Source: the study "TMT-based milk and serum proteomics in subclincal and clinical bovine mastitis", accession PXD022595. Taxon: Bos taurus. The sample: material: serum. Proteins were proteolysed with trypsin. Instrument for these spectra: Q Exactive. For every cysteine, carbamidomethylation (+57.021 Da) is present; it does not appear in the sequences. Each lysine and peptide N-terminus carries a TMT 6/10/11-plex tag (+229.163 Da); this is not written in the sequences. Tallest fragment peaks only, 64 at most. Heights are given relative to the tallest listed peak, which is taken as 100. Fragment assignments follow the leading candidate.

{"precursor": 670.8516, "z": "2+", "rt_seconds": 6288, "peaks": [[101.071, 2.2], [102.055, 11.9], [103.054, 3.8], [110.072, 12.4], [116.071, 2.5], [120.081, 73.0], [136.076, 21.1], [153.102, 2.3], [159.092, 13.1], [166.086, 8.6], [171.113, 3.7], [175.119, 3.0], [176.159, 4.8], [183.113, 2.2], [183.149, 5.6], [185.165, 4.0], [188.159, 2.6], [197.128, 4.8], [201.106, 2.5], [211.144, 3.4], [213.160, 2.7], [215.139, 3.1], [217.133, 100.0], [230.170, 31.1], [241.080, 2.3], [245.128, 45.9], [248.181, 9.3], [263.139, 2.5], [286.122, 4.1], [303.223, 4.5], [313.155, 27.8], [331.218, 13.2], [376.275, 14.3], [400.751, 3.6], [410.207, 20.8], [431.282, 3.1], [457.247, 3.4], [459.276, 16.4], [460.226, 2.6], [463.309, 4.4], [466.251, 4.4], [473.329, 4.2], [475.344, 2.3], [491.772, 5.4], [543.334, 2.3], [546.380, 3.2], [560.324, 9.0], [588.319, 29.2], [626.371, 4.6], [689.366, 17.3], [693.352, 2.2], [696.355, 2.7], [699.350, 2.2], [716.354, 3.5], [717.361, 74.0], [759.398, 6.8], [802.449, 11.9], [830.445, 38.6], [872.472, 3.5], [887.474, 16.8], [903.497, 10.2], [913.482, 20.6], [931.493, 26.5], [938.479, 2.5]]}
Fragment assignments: {"166.086": "y1+", "313.155": "y2+", "410.207": "y3+", "331.218": "b1+", "459.276": "b2+", "588.319": "b3+", "717.361": "b4+", "830.445": "b5+", "931.493": "b6+", "699.350": "b4-H2O+", "913.482": "b6-H2O+", "303.223": "a1+", "431.282": "a2+", "560.324": "a3+", "689.366": "a4+", "802.449": "a5+", "903.497": "a6+", "197.128": "internal LT-H2O", "215.139": "internal LT", "217.133": "internal PF-CO", "245.128": "internal PF", "101.071": "Q immonium", "102.055": "E immonium", "120.081": "F immonium", "230.170": "tag ion"}
Peptide call: TQEELTPFF
Match probability: 99%
Other contenders: none
Monoisotopic mass: 1339.6863 Da
Error: +1.8 ppm
Explained intensity: 75%
Bond coverage: 8 of 8
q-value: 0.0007
Source protein: Apolipoprotein A-II (APOA2, P81644)
Position in protein: 68-76
Measured neutral mass: 1339.689 Da
Residues whose order the peaks leave open: none